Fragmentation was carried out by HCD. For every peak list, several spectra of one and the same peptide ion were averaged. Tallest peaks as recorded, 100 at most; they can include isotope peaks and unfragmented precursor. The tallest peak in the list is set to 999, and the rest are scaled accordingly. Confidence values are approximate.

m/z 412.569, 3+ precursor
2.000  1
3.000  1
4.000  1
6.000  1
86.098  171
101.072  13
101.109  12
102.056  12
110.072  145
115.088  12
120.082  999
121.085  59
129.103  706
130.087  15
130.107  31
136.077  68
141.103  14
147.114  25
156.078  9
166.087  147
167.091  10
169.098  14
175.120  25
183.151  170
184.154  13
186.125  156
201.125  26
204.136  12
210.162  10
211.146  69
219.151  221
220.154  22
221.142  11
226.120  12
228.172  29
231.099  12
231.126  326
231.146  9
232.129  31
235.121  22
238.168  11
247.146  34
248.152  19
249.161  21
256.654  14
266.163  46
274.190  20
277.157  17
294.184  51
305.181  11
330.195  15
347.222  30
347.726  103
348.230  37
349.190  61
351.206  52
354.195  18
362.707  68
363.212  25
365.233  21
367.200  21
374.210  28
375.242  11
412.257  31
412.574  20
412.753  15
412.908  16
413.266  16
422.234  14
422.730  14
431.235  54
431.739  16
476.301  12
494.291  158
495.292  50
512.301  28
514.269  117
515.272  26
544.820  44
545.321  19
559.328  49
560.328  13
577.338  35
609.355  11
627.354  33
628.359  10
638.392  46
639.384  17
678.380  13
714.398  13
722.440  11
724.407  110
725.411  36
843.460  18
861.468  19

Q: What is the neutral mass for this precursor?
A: 1234.685 Da. Working: subtract the proton mass 1.00728 from the m/z, then multiply by 3.

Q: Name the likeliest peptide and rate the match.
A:
* FVKHPIYGKF (0.99)

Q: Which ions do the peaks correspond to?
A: 86.098 imm L/I, 101.109 imm K, 110.072 imm H, 120.082 imm F, 121.085 imm F isotope, 136.077 imm Y, 166.087 y1, 167.091 y1 isotope, 183.151 internal-PI-CO, 184.154 internal-PI-CO isotope, 186.125 internal-GK, 211.146 internal-PI, 219.151 a2, 220.154 a2 isotope, 228.172 internal-VK, 235.121 internal-HP, 238.168 internal-KH-CO, 247.146 b2, 256.654 b4 2+, 266.163 internal-KH, 277.157 y2-NH3, 294.184 y2, 305.181 b5 2+, 349.190 internal-YGK, 351.206 y3, 354.195 y6-NH3 2+, 362.707 y6 2+, 363.212 internal-KHP, 365.233 internal-VKH, 374.210 internal-PIY, 375.242 b3, 412.574 p 3+, 412.908 p 3+ isotope, 431.235 y7 2+, 431.739 y7 2+ isotope, 476.301 internal-KHPI, 494.291 b4-H2O, 495.292 b4-H2O isotope, 512.301 b4, 514.269 y4, 515.272 y4 isotope, 544.820 y9 2+, 545.321 y9 2+ isotope, 559.328 internal-PIYGK, 560.328 internal-PIYGK isotope, 609.355 b5, 627.354 y5, 628.359 y5 isotope, 722.440 b6, 724.407 y6, 725.411 y6 isotope, 861.468 y7

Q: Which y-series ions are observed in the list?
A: y1, y2, y3, y4, y5, y6, y7 and y9.

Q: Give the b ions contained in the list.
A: b2, b3, b4, b5 and b6.

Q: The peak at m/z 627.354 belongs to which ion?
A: The peak at m/z 627.354 is y5: the last 5 residues (IYGKF), charge 1+.

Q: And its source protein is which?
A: Small ribosomal subunit protein uS17 (rpsQ, P0AG63), residues 28 to 37.